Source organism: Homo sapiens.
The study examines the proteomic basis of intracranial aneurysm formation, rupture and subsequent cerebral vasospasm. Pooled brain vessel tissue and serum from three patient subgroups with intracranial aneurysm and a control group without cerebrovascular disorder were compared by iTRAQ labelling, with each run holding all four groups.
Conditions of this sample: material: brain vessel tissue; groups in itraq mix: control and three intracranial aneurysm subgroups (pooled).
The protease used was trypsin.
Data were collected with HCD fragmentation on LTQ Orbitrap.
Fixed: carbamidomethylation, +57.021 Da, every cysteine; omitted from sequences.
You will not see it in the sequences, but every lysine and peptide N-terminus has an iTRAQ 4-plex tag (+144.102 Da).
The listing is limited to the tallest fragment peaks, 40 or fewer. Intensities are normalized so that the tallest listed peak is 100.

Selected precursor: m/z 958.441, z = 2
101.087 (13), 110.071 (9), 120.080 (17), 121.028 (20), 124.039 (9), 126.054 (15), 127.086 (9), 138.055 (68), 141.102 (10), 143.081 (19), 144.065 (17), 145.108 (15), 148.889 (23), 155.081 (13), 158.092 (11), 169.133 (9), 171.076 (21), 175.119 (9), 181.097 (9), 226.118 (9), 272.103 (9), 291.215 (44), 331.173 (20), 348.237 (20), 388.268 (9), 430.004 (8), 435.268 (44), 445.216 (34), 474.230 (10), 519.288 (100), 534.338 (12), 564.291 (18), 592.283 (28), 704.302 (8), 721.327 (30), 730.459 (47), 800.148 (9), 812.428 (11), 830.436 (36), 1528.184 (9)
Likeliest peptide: ADNFEYSDPVDGSISR
Confidence in the match: good
Alternatives: none in contention
PTMs: only the fixed ones
Formula: C79[13C]3H122N21[15N]O31
Explained intensity: 41%
Bonds covered: 7 of 15
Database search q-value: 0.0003
From protein: Phosphoglucomutase-1 (PGM1, P36871)
Species: Homo sapiens
Precursor neutral mass: 1914.867 Da
Order taken from the database: A1-D2, Y6-D8, P9-D11, G12-S15
Peaks accounted for:
* 519.288 = y5
* 830.436 = y8
* 445.216 = b3
* 721.327 = b5
* 592.283 = b4
* 331.173 = b2
* 564.291 = a4
* 120.080 = immonium F
* 145.108 = intact tag
* 158.092 = y1-NH3
* 812.428 = y8-H2O
* 175.119 = y1
* 704.302 = b5-NH3